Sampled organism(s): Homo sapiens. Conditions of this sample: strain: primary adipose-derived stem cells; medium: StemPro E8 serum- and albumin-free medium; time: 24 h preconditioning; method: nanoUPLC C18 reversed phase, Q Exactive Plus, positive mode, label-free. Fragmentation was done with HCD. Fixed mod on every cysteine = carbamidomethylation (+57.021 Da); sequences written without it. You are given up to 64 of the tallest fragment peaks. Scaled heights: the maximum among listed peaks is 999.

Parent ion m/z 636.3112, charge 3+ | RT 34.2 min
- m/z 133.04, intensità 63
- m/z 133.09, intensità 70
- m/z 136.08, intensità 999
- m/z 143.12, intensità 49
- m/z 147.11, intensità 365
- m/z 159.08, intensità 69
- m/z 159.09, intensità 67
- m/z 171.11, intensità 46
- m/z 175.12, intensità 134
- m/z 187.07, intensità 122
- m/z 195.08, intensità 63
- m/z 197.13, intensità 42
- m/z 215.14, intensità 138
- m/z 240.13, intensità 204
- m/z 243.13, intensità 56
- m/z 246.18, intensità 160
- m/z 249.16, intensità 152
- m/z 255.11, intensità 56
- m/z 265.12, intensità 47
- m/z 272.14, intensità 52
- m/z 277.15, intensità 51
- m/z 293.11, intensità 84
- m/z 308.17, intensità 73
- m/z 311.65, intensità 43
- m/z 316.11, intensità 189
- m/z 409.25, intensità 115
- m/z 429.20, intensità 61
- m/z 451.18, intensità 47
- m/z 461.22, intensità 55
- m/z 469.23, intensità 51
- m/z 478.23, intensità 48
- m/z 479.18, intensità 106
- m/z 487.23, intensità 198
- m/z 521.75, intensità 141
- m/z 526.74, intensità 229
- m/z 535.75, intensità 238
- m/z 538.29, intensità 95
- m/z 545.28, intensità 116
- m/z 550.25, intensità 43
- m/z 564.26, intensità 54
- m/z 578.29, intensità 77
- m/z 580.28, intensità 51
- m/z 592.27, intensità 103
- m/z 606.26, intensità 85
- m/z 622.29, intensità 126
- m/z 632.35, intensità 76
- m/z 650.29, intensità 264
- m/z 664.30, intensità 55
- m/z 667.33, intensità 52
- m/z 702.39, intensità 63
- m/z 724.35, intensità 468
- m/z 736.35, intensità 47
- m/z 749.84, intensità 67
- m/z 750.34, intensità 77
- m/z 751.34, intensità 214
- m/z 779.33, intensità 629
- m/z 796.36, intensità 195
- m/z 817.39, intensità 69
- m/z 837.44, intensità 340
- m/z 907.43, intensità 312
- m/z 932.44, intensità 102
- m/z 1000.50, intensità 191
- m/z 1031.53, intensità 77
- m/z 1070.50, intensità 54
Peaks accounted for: 136.08 Imm-Y; 143.12 LG-28 internal; 147.11 y1; 159.08 GE-28 internal; 171.11 LG internal; 187.07 GE internal; 246.18 y2; 249.16 YL-28 internal; 255.11 b2-17; 265.12 TY internal; 272.14 b2; 277.15 YL internal; 293.11 YE internal; 316.11 GEE internal; 409.25 y3; 429.20 LGEE internal; 479.18 GEEY internal; 487.23 b4; 526.74 b8-18^2; 535.75 b8^2; 538.29 y4; 622.29 a5; 650.29 b5; 667.33 y5; 724.35 y6; 749.84 b12^2; 750.34 b12^2+i; 751.34 a6; 779.33 b6; 837.44 y7; 907.43 b7; 1000.50 y8; 1070.50 b8
What it could be:
- DRNTYEKYLGEEYVK: high
Calculated mass: 1905.9109 Da
Mass error: +0.5 ppm
Matched intensity: 71%
Cleavages seen: 12 of 14
Source protein: Serotransferrin (TF, P02787)
Residues: 662-676
Order not fixed by the main ion series: D1-R2, N3-T4